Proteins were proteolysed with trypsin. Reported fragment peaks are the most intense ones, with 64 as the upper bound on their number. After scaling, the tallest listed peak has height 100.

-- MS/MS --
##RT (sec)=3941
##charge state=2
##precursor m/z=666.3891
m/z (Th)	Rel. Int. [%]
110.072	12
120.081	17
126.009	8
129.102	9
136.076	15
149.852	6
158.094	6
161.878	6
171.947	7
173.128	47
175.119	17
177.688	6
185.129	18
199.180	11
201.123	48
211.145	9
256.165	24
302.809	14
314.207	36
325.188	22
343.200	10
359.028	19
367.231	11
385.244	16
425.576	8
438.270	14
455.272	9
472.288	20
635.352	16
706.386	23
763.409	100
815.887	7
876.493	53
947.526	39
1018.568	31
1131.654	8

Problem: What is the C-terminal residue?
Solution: R = arginine.

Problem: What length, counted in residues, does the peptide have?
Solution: Number of residues: 13.

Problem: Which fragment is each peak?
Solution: 763.41 (y(7)); 876.49 (y(8)); 201.12 (b(2)); 173.13 (a(2)); 947.53 (y(9)); 314.21 (b(3)); 1018.57 (y(10)); 256.17 (LAA internal); 706.39 (y(6)); 472.29 (y(4)); 185.13 (LA internal); 175.12 (y(1)); 385.24 (b(4)); 635.35 (y(5)); 136.08 (Y immonium); 438.27 (b(5)-H2O); 367.23 (b(4)-H2O); 211.15 (PL internal); 1131.65 (y(11)); 158.09 (y(1)-NH3)

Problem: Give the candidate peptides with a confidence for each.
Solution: SILAAIGAYPLSR (confidence 99%)

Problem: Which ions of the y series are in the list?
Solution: y1, y4, y5, y6, y7, y8, y9, y10 and y11.

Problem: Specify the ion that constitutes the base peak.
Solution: m/z 763.409, ion y(7), the last 7 residues (GAYPLSR), charge 1+.